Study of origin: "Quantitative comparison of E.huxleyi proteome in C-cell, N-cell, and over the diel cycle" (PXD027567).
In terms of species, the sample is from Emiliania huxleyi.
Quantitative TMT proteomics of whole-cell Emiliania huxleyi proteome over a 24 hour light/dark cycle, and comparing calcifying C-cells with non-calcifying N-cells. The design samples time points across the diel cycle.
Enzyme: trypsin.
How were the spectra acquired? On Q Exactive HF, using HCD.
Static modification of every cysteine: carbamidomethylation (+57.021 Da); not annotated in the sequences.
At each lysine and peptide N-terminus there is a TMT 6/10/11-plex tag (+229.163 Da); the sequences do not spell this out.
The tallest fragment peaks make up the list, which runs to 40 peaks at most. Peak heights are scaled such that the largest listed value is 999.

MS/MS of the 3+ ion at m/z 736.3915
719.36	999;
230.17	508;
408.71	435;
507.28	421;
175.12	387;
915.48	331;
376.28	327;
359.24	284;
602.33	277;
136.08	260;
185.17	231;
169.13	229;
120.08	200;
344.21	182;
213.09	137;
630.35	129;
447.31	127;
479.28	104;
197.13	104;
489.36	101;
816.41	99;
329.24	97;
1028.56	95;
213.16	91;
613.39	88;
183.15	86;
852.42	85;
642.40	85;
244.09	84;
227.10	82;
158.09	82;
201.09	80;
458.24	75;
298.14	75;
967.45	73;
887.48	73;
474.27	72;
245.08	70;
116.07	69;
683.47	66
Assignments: {"175.12": "y1 +R", "359.24": "y3 +AL", "474.27": "y4 +D", "602.33": "y6 +GA", "852.42": "y8 +SY", "967.45": "y9 +D", "344.21": "b1 +N", "507.28": "b2 +Y", "719.36": "b4 +PD", "816.41": "b5 +P", "915.48": "b6 +V", "1028.56": "b7 +L", "158.09": "y1-17", "479.28": "a2", "887.48": "a6", "169.13": "int PV-28", "185.17": "int VL-28", "197.13": "int PV", "213.09": "int PD", "213.16": "int VL", "244.09": "int GAD", "136.08": "Imm-Y", "230.17": "intact tag"}
Shortlist:
* NYPDPVLVIDSYGADALR (0.99)
PTMs: only the fixed ones | Calculated monoisotopic mass: 2206.1473 Da | Intensity explained: 70% | Order taken from the database: P3-D4, V8-I9, S11-Y12, G13-A14, A16-L17